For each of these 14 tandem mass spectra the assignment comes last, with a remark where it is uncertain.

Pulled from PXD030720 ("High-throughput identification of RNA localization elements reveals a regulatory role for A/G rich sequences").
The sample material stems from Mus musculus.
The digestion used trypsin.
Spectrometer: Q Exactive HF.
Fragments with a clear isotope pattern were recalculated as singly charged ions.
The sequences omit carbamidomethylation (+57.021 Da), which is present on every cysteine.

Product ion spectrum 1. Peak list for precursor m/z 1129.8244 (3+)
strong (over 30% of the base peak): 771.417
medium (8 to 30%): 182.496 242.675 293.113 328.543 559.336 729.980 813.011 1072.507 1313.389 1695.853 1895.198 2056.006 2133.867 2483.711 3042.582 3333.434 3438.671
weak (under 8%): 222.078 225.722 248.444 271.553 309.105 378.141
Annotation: 559.336 [y4] | 771.417 [y6 +PD] | 1072.507 [y9 +ADD]
Best candidate: EPAPADGSALEHSEEDGSIYEMADDPDVWVR (toss-up, 60%) / something else (toss-up, 40%)
Neutral mass: 3386.451 Da

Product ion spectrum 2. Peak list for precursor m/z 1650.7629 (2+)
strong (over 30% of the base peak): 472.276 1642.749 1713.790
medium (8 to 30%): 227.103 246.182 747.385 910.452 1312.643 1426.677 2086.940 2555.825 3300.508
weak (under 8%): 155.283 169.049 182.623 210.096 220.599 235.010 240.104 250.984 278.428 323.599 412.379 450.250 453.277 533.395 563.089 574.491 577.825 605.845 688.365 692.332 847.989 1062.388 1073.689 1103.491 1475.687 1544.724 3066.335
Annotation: 246.182 [y2 +VK] | 472.276 [y4 +PE] | 747.385 [y7 +SST] | 910.452 [y8 +Y] | 1312.643 [y12] | 1426.677 [y13 +N] | 1642.749 [y15 +SE] | 1713.790 [y16 +A] | 1103.491 [b10] | 3300.508 [precursor] | 227.103 [PE internal]
Best candidate: IGFPETAEEELEEIASENSDSIYSSTPEVK (very likely, 90%)
Intensity explained: 66%; Bond coverage: 9 of 29; Protein match: Serine-threonine kinase receptor-associated protein (Strap, Q9Z1Z2); Species: Mus musculus; Neutral mass: 3299.511 Da

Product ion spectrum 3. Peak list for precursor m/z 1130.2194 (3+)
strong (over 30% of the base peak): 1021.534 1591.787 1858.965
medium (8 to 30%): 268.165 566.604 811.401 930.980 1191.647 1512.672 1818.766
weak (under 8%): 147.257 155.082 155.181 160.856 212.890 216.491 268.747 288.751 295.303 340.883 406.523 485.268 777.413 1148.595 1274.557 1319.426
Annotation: 811.401 [y7] | 1021.534 [y9 +PL] | 1591.787 [y15] | 1858.965 [y18 +PGL] | 1512.672 [b17-H2O] | 155.082 [PG internal] | 268.165 [PGL internal]
Best candidate: AAPQAGSGSVCGETASVPGLPTEGSVPLPADFFSK (toss-up, 60%) / something else (toss-up, 40%)
Neutral mass: 3387.636 Da

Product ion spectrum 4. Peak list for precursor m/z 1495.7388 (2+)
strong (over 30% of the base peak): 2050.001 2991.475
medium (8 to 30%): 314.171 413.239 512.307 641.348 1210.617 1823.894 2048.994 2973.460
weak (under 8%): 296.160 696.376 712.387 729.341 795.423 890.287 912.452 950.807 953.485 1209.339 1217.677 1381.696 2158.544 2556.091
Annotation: 696.376 [y6] | 1210.617 [y12] | 2048.994 [y21] | 314.171 [b3 +(ac)-ATV] | 413.239 [b4 +V] | 512.307 [b5 +V] | 641.348 [b6 +E] | 712.387 [b7 +A] | 953.485 [y9-H2O] | 296.160 [b3-H2O] | 795.423 [b8-H2O]
Best candidate: (ac)-ATVVVEATEPEPSGSIGNPAASTSPSLSHR (very likely, 90%)
Intensity explained: 35%; Bond coverage: 8 of 29; Protein match: Microtubule-associated protein 1B (Map1b, P14873); Species: Mus musculus; Neutral mass: 2989.463 Da

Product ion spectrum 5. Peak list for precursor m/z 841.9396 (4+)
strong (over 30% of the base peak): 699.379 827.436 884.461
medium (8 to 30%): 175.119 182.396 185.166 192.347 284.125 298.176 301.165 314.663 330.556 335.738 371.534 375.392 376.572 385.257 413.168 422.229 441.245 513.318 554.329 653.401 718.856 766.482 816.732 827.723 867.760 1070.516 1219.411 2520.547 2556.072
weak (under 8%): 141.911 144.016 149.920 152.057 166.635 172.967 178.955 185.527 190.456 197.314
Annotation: 175.119 [y1 +R] | 385.257 [y3 +PL] | 513.318 [y4 +Q] | 699.379 [y6 +GE] | 827.436 [y8 +GA] | 884.461 [y9 +G] | 554.329 [b5] | 653.401 [b6 +V] | 766.482 [b7 +L] | 185.166 [a2] | 284.125 [PGE internal] | 413.168 [PGEE internal] | 441.245 [NQVV internal]
Best candidate: VLNQVVLPGEELVLPDHEDVDGLGGAGEQPLR (very likely, 90%)
Intensity explained: 58%; Bond coverage: 9 of 31; Protein match: Exosome complex component RRP40 (Exosc3, Q7TQK4); Species: Mus musculus; Neutral mass: 3363.729 Da

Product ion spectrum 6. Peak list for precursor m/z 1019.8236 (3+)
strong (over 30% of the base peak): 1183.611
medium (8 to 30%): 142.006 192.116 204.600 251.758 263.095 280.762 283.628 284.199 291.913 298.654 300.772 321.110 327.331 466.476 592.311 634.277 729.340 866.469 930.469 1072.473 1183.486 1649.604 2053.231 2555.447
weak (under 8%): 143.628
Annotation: 930.469 [y10] | 1183.611 [y13 +PGV] | 592.311 [y13²⁺] | 729.340 [b7]
Best candidate: AEATQDLASGASASSADPMIPGVLGGAEGPMAK (toss-up, 60%) / something else (toss-up, 40%)
Neutral mass: 3056.449 Da

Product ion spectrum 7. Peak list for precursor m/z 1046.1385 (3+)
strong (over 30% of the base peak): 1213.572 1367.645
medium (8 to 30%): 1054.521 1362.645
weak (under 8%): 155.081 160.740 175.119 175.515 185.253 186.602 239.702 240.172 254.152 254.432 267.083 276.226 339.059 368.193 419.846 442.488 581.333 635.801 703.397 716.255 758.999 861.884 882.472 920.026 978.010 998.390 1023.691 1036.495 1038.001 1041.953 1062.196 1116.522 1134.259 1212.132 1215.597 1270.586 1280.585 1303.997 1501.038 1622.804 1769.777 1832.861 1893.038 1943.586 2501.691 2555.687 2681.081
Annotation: 175.119 [y1 +R] | 1116.522 [y9] | 1213.572 [y10 +P] | 1270.586 [y11 +G] | 635.801 [y11²⁺] | 1367.645 [y12 +P] | 1041.953 [y18²⁺] | 581.333 [b6] | 882.472 [b9 +GPF] | 1054.521 [b11 +GD] | 1769.777 [b17] | 861.884 [y15-NH3²⁺] | 155.081 [GP internal] | 716.255 [PMDQED internal]
Best candidate: LPIEGAGPFGDPMDQEDPGPPSEEEELQR (very likely, 90%)
Intensity explained: 69%; Bond coverage: 8 of 28; Protein match: DNA polymerase subunit gamma-1 (Polg, P54099); Species: Mus musculus; Neutral mass: 3135.394 Da

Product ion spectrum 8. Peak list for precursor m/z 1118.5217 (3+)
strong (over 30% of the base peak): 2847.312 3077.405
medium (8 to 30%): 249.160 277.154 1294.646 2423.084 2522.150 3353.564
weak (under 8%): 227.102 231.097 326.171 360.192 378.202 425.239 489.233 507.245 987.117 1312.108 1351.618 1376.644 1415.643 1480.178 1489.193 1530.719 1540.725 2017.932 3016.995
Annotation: 1294.646 [y11] | 2017.932 [y17] | 2423.084 [y20 +FEE] | 2522.150 [y21 +V] | 2847.312 [y24 +PEV] | 3077.405 [y26 +TE] | 277.154 [b2 +YI] | 378.202 [b3 +T] | 507.245 [b4 +E] | 231.097 [y4-NH3²⁺] | 1415.643 [y24-NH3²⁺] | 1480.178 [y25-NH3²⁺] | 360.192 [b3-H2O] | 489.233 [b4-H2O] | 249.160 [a2] | 3353.564 [precursor] | 227.102 [EP internal] | 326.171 [PEV internal] | 425.239 [PEVV internal]
Best candidate: YITEPEVVFEEHEVNEDIRPMTAFESDK (very likely, 90%)
Intensity explained: 92%; Bond coverage: 7 of 27; Protein match: G-rich sequence factor 1 (Grsf1, Q8C5Q4); Species: Mus musculus; Neutral mass: 3352.543 Da

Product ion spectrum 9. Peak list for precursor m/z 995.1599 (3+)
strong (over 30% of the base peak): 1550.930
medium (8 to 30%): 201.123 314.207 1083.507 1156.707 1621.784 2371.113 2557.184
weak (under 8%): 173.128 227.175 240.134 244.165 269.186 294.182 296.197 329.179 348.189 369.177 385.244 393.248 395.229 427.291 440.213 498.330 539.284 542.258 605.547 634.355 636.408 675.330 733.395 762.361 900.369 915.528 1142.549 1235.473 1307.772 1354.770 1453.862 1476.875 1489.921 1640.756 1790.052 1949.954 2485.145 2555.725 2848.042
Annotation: 348.189 [y3 +NSK] | 675.330 [y6 +PTE] | 762.361 [y7 +S] | 1083.507 [y10 +PSH] | 542.258 [y10²⁺] | 1621.784 [y15] | 1949.954 [y18 +TNL] | 1142.549 [y21²⁺ +NGY] | 2371.113 [y22 +S] | 2557.184 [y24 +AD] | 201.123 [b2 +SL] | 314.207 [b3 +L] | 427.291 [b4 +L] | 498.330 [b5 +A] | 296.197 [b3-H2O] | 173.128 [a2] | 227.175 [LL internal] | 329.179 [TNL internal] | 440.213 [NLPD internal] | 539.284 [PDVVQ internal]
Best candidate: SLLLADSNGYTNLPDVVQPSHSPTENSK (very likely, 90%)
Intensity explained: 47%; Bond coverage: 12 of 27; Protein match: Misshapen-like kinase 1 (Mink1, Q9JM52); Species: Mus musculus; Neutral mass: 2982.458 Da

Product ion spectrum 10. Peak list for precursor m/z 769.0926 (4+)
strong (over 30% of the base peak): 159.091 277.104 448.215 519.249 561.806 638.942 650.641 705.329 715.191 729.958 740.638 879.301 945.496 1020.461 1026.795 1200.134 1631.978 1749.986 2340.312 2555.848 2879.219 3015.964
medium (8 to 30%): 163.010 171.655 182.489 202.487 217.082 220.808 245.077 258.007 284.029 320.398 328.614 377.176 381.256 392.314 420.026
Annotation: 448.215 [y4] | 519.249 [y5 +A] | 705.329 [y6 +W] | 245.077 [b2 +DE] | 217.082 [a2] | 159.091 [imm. W]
Best candidate: DEALEDEDSKKDDGISFSSQTAWAGSER (toss-up, 60%) / something else (toss-up, 40%)
Neutral mass: 3072.341 Da

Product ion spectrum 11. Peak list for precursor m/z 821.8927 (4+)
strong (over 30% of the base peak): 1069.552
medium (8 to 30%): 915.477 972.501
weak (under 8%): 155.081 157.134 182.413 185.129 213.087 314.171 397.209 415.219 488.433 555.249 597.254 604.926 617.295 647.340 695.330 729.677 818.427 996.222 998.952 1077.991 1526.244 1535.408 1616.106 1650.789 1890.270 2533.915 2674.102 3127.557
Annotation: 818.427 [y8] | 915.477 [y9 +P] | 972.501 [y10 +G] | 1069.552 [y11 +P] | 185.129 [b2 +AL] | 314.171 [b3 +E] | 415.219 [b4 +T] | 617.295 [b6 +MA] | 397.209 [b4-H2O] | 998.952 [b19-NH3²⁺] | 157.134 [a2] | 155.081 [PG internal] | 213.087 [PD internal] | 597.254 [PGPDTE internal]
Best candidate: ALETMAEQTTDVVHSPSTDTTPGPDTEAALAK (very likely, 90%)
Intensity explained: 86%; Bond coverage: 8 of 31; Protein match: Microtubule-associated protein 4 (Map4, P27546); Species: Mus musculus; Neutral mass: 3283.542 Da

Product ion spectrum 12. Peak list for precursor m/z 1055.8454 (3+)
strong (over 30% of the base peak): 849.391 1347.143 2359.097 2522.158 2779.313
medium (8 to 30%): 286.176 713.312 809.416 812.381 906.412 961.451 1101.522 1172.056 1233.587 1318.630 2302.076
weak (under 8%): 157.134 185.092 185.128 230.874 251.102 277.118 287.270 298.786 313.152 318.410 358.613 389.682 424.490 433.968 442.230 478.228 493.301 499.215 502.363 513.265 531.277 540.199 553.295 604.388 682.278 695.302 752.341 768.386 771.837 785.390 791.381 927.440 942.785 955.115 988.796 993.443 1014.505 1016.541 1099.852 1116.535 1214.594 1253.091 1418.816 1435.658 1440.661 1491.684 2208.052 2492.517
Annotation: 553.295 [y5] | 1233.587 [y10] | 2302.076 [y19] | 2359.097 [y20 +G] | 2522.158 [y21 +Y] | 2779.313 [y24 +SGL] | 185.128 [b2 +IA] | 286.176 [b3 +T] | 531.277 [b6 +TSG] | 513.265 [b6-H2O] | 157.134 [a2] | 277.118 [EF internal]
Best candidate: IATTSGLYGTNLMEHTEIDHWLEFSATK (very likely, 90%)
Intensity explained: 43%; Bond coverage: 9 of 27; Protein match: Bifunctional glutamate/proline--tRNA ligase (Eprs1, Q8CGC7); Species: Mus musculus; Neutral mass: 3164.514 Da

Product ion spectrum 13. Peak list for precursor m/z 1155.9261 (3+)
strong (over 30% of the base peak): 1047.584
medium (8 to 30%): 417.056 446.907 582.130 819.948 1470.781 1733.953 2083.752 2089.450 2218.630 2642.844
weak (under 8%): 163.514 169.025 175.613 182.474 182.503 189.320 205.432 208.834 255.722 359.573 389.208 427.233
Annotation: 1047.584 [y11] | 1470.781 [y15] | 819.948 [y17²⁺ +PA]
Best candidate: TSTGTEPVHPPPAPSGINSPAPTPQPPPSGISAPPK (toss-up, 60%) / something else (toss-up, 40%)
Neutral mass: 3464.756 Da

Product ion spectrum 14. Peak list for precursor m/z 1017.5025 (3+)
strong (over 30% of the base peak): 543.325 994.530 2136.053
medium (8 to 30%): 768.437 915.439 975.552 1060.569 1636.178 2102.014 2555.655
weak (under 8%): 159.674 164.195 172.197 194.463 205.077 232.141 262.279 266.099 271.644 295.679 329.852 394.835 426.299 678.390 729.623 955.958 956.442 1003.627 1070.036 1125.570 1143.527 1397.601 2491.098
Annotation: 232.141 [y2 +GR] | 543.325 [y5 +PLT] | 768.437 [y7 +PQ] | 994.530 [y9 +PE] | 955.958 [y19²⁺] | 2136.053 [y21 +PK] | 915.439 [b9]
Best candidate: LGLTEQASDPKPGASTEGSTEPEPQPLTGR (toss-up, 60%) / something else (toss-up, 40%)
Neutral mass: 3049.486 Da